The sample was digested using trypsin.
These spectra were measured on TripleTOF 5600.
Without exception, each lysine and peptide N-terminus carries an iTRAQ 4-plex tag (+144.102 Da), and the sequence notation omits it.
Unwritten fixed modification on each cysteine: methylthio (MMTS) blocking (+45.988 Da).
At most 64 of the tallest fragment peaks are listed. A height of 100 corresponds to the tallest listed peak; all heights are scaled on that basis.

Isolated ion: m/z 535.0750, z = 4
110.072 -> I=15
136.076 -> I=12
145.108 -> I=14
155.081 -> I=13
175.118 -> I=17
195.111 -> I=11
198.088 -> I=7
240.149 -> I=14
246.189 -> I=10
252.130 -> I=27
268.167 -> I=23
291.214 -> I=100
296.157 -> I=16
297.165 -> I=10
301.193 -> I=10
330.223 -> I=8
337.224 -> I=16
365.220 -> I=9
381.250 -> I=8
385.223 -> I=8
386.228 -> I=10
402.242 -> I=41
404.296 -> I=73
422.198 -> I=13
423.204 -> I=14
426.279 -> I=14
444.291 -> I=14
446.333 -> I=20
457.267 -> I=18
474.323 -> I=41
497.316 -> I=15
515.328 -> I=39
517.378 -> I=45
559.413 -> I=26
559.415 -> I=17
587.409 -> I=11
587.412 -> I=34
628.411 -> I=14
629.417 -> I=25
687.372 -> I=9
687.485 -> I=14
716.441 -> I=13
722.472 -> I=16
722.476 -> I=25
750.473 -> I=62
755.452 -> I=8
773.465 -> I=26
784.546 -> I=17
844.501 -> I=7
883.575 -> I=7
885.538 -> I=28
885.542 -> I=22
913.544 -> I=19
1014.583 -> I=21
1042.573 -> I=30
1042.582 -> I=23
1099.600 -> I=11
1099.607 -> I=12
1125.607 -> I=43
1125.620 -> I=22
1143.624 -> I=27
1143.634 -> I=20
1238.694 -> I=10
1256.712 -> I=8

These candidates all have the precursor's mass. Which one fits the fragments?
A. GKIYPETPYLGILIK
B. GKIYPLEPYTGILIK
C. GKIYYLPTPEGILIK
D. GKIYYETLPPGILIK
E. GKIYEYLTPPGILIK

GKIYYETLPPGILIK, labeled D. Matching the b and y ions to the spectrum gives 7 for A, 7 for B, 9 for C, 13 for D and 10 for E.

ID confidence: 0.99
Peak labels: 291.214: y1; 404.296: y2; 517.378: y3; 687.485: y5; 784.546: y6; 474.323: b2; 587.412: b3; 750.473: b4; 913.544: b5; 457.267: b5++; 1042.582: b6; 1143.624: b7; 1256.712: b8; 1125.620: b7-H2O; 1238.694: b8-H2O; 446.333: a2; 559.415: a3; 722.476: a4; 885.542: a5; 1014.583: a6; 155.081: int PG; 195.111: int PP; 268.167: int PGI; 365.220: int LPPG; 381.250: int PGIL; 136.076: imm(Y); 145.108: tag ion